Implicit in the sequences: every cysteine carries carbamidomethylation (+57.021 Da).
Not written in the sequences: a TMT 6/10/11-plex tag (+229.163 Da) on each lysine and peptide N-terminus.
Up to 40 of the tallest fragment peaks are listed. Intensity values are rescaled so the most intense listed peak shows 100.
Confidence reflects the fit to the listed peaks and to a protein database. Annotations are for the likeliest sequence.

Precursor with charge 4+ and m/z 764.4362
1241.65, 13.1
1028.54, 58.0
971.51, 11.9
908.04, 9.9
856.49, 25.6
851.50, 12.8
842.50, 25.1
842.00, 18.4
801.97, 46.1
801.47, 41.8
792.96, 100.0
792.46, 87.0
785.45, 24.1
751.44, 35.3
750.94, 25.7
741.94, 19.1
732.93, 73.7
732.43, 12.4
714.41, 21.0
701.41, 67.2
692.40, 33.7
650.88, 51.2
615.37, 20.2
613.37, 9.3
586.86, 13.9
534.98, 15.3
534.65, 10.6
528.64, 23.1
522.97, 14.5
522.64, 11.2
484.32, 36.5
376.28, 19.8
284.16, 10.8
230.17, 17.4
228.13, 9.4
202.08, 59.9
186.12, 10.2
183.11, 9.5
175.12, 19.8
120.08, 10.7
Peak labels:
ion	m/z
y1	175.12
IN internal	228.13
whole tag	230.17
y4	484.32
b6^2	586.86
y5	613.37
b7^2	615.37
b8^2	650.88
b9-18^2	692.40
b9^2	701.41
y6	714.41
b10-18^2	741.94
b10^2	750.94
b10^2 iso1	751.44
y7	785.45
b11-18^2	792.46
b11-18^2 iso1	792.96
b11^2	801.47
b11^2 iso1	801.97
b12-18^2	842.00
b12-18^2 iso1	842.50
y8	856.49
y9	971.51
y10	1028.54
y12	1241.65
Possible sequences: {"KLQESQGATVTVINVGDAATEPVIR": "99%"}
Modifications: only the fixed ones; Calculated mass: 3053.7127 Da; Mass error: +1.0 ppm; Matched intensity: 73%; Measured neutral mass: 3053.716 Da; Peptide ends: one end was not made by the enzyme; Order not shown by the fragments: K1-Q6, V12-I13, N14-V15, P22-I24

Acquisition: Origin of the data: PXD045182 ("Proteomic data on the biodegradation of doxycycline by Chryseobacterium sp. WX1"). The origin of the sample is Chryseobacterium sp. P567. Sample conditions: strain: WX1; material: cells; time: 24 h; medium: doxycycline degradation medium. Digestion: trypsin. The peptide ions were fragmented by HCD; the mass spectrometer was Orbitrap Exploris 480.